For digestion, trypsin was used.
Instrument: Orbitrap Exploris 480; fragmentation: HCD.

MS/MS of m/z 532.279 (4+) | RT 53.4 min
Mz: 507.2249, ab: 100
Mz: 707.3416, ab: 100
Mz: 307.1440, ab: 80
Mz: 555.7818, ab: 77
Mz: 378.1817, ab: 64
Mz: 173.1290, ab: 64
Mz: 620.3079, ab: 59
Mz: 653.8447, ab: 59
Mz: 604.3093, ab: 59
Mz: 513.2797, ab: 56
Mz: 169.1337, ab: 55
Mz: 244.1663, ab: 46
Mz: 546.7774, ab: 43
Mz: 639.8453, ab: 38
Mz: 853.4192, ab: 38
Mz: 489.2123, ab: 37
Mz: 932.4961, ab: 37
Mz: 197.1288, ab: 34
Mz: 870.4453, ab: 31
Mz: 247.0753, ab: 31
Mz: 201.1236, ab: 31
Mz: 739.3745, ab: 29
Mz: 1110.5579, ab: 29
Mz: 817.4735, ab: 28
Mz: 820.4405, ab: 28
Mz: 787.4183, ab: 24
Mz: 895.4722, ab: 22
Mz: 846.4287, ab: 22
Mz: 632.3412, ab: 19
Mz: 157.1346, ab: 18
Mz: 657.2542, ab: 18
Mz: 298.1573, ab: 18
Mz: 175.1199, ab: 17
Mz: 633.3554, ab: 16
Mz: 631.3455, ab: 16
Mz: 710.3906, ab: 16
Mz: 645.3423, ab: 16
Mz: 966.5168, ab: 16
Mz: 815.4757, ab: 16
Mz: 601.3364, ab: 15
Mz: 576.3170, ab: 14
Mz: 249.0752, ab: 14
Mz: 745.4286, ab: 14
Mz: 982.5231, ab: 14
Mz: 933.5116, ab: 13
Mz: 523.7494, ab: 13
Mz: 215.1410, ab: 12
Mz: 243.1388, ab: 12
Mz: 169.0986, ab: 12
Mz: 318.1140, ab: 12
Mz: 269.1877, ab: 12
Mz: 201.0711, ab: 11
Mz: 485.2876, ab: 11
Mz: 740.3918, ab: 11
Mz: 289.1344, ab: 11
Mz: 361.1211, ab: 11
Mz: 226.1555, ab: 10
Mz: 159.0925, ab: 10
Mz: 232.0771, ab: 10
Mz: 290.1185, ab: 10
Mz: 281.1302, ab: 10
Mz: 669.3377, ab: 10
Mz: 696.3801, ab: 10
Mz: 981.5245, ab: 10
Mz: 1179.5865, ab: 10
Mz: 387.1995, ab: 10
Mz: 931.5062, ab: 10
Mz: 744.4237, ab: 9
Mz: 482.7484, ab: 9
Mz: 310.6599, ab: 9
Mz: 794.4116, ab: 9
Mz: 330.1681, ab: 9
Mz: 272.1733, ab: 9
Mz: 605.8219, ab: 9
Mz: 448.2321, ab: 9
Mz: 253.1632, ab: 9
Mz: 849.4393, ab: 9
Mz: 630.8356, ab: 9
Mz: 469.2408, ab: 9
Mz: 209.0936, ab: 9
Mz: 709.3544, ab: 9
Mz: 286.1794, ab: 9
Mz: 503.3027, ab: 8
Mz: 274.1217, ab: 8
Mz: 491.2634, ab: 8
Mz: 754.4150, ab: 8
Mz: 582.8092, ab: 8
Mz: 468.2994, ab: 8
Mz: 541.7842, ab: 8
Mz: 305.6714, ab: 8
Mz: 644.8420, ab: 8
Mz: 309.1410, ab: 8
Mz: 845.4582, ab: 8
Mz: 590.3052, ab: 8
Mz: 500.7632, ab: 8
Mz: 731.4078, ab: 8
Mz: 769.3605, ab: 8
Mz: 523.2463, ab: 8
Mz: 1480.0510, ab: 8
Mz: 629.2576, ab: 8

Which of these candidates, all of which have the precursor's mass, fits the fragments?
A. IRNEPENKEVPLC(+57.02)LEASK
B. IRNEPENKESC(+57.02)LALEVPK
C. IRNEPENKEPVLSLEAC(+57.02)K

Best fit: C
Matched b and y ions stand at 11 for A, 9 for B and 17 for C.

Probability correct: 0.99
Peaks accounted for: y4 = 507.2249, y6 = 707.3416, y2 = 307.1440, b9(2+) = 555.7818, y3 = 378.1817, LS-CO internal = 173.1290, y5 = 620.3079, b11(2+) = 653.8447, b10(2+) = 604.3093, b4 = 513.2797, PV-CO internal = 169.1337, b9-H2O(2+) = 546.7774, b7 = 853.4192, y4-H2O = 489.2123, PV internal = 197.1288, LS internal = 201.1236, b6 = 739.3745, b9 = 1110.5579, b12(2+) = 710.3906, a4 = 485.2876, y2-H2O = 289.1344, EAC(+57.02) internal = 361.1211, AC(+57.02) internal = 232.0771, y2-NH3 = 290.1185, b8 = 981.5245, b8-NH3(2+) = 482.7484, y5(2+) = 310.6599, SLE internal = 330.1681, b2-NH3 = 253.1632, PENK internal = 469.2408, b8(2+) = 491.2634, b5(2+) = 305.6714, b11-H2O(2+) = 644.8420